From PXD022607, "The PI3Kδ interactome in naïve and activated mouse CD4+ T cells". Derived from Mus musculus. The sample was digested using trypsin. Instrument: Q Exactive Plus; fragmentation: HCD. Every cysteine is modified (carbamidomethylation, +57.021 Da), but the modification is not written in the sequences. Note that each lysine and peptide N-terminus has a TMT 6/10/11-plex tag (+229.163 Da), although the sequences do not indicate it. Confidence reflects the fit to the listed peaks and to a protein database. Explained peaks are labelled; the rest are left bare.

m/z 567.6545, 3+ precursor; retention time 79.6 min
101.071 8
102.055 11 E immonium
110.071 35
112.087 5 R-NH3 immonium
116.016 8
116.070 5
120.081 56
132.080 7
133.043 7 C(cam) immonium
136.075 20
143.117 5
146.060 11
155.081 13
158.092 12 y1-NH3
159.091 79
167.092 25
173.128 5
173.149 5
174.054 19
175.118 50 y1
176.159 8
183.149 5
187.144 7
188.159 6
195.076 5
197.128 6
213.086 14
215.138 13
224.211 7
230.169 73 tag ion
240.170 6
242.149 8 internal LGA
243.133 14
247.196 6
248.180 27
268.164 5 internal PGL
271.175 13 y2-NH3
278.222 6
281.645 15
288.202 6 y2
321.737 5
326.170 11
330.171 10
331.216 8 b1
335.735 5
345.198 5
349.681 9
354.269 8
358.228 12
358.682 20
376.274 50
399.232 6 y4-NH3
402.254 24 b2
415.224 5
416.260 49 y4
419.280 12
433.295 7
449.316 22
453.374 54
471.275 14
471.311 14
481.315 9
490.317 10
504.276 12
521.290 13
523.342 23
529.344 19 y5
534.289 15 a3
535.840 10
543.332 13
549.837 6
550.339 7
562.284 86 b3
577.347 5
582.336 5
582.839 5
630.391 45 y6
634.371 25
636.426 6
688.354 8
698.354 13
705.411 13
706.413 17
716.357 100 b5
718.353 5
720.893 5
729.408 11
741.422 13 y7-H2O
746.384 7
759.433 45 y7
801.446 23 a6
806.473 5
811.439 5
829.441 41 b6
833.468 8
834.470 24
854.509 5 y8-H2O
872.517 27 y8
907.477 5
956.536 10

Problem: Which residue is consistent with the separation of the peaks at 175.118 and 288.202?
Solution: The gap is 113.084, which matches leucine or isoleucine (L/I), residue mass 113.084.

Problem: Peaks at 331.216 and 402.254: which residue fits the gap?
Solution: Gap: 71.038 | Match: alanine (A) | Residue mass: 71.037

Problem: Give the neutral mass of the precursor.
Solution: The m/z less the proton mass (1.00728), all multiplied by 3, is 1699.942 Da.

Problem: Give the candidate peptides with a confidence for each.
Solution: TACPGLLETLGALR
Certainty: 99%